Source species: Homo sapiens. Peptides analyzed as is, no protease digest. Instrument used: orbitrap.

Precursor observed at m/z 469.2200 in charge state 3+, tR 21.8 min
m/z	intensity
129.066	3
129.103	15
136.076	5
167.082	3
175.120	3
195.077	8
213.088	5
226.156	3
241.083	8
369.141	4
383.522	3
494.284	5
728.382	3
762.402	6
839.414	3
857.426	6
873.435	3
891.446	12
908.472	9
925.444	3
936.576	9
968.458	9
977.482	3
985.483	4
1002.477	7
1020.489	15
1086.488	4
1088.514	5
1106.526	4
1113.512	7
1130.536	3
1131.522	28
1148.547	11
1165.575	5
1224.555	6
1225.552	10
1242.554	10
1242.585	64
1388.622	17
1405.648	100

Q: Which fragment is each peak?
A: 494.284 y3 +RRY; 908.472 y6 +ERE; 1165.575 y8 +QE; 241.083 b2 +(-17.03)-QE; 369.141 b3 +Q; 762.402 y5-NH3; 891.446 y6-NH3; 1020.489 y7-NH3; 1148.547 y8-NH3; 213.088 a2; 1405.648 parent; 136.076 immonium Y

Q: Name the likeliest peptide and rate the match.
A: (-17.03)-QEQEERERRY - 0.99

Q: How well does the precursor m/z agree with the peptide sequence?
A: Theory gives m/z 469.2200; the error is then 0.0 ppm.

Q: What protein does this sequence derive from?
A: Drebrin (DBN1, Q16643), residues 216 to 225.

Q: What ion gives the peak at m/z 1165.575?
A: m/z: 1165.575 | Ion: y8 | Description: the last 8 residues (QEERERRY), charge 1+